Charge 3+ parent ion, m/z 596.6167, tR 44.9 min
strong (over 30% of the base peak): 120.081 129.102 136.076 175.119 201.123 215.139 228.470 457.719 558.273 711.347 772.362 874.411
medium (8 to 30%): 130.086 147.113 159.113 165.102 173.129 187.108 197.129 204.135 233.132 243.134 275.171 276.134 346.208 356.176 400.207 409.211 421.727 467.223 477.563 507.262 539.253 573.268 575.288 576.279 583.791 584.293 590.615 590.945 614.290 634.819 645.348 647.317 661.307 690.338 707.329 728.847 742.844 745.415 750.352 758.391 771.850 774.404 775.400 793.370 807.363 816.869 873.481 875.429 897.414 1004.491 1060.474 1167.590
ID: DLERERDYPFYER, high, 99%
Modified residues: none
Formula: C79H114N22O26
Calculated mass: 1786.8275 Da
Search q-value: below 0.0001
Protein match: RNA-binding protein 15 (RBM15, Q96T37)
Organism: Homo sapiens
Stretches of unproven order: L2-E3, R4-E5
Annotated peaks: 175.12 (y1), 467.22 (y3), 614.29 (y4), 711.35 (y5), 356.18 (y5²⁺), 874.41 (y6), 573.27 (y8²⁺), 477.56 (y10³⁺), 558.27 (y12³⁺), 400.21 (b6²⁺), 457.72 (b7²⁺), 539.25 (b8²⁺), 661.31 (b10²⁺), 742.84 (b11²⁺), 807.36 (b12²⁺), 707.33 (y10-NH3²⁺), 771.85 (y11-NH3²⁺), 897.41 (b7-NH3), 1060.47 (b8-NH3), 201.12 (a2), 590.62 (p-H2O³⁺), 590.95 (p-NH3³⁺), 215.14 (internal LE-CO), 243.13 (internal LE), 120.08 (imm(F)), 136.08 (imm(Y))

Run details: This one is from Homo sapiens. Conditions of this sample: strain: HEK-293T; material: nuclear extract; extract: mNeonGreen-Trap immunoprecipitation. The proteins were cleaved with trypsin. Spectra from Orbitrap Exploris 480, fragmentation method HCD.